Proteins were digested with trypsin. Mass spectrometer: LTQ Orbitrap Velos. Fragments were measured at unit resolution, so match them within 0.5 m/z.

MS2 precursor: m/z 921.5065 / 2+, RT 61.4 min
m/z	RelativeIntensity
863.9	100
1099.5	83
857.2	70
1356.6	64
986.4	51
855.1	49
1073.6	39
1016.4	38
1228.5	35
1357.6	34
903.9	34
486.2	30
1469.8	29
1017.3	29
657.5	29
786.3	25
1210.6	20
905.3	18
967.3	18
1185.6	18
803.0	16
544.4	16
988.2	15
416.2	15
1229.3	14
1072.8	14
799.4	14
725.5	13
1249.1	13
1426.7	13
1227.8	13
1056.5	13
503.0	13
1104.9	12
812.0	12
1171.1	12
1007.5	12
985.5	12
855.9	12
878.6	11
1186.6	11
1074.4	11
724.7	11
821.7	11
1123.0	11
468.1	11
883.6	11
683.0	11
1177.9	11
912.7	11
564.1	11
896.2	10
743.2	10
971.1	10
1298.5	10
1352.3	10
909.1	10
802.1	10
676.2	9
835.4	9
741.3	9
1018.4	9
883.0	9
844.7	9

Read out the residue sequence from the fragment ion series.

Precursor m/z = 921.5065, charge = 2+, neutral mass = 1840.998 Da.

y-ion ladder, read starting at the C-terminus, from H2O plus a proton (19.018):
y(n) 416.2: +397.2 = residues not identified by this step
y(n) 544.4: +128.2 = K/Q
y(n) 657.5: +113.1 = L/I
y(n) 786.3: +128.8 = E
y(n) 857.2: +70.9 = A
y(n) 986.4: +129.2 = E
y(n) 1099.5: +113.1 = L/I
y(n) 1228.5: +129.0 = E
y(n) 1356.6: +128.1 = K/Q
y(n) 1469.8: +113.2 = L/I
Final y -> MH+: 372.2 = possibly W + W

b ladder as read from the N-terminus, with a proton (1.007) as the base:
b(n) 486.2: +485.2 = residues not identified by this step
b(n) 743.2: +257.0 = perhaps A + W, or C(+57.02) + P, or E + K/Q, or R + T (order unknown)
b(n) 985.5: +242.3 = perhaps E + L/I, or K/Q + N (order unknown)
b(n) 1056.5: +71.0 = A
b(n) 1185.6: +129.1 = E
b(n) 1298.5: +112.9 = L/I
b(n) 1426.7: +128.2 = K/Q
Whole peptide (MH+, less water) minus the last b ion: 397.3 = residues not identified by this step

From these steps alone: {372.2}L(K/Q)ELEAEL(K/Q){397.2}. L stands for leucine or isoleucine, which have the same mass.

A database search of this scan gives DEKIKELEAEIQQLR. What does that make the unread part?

- DEK: calculated 372.164, observed 372.2
- QLR: calculated 397.244, observed 397.2
The whole peptide comes to 1840.989 Da, against 1840.998 measured.

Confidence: firm
Fragment assignments: [(416.2, "y3"), (468.1, "b4-18"), (486.2, "b4"), (544.4, "y4"), (657.5, "y5"), (743.2, "b6"), (786.3, "y6"), (799.4, "y13(2+)"), (855.1, "y14-18(2+)"), (857.2, "y7"), (863.9, "y14(2+)"), (912.7, "parent-18(2+)"), (985.5, "b8"), (986.4, "y8"), (1056.5, "b9"), (1099.5, "y9"), (1185.6, "b10"), (1186.6, "b10 iso1"), (1210.6, "y10-18"), (1228.5, "y10"), (1298.5, "b11"), (1356.6, "y11"), (1357.6, "y11 iso1"), (1426.7, "b12"), (1469.8, "y12")]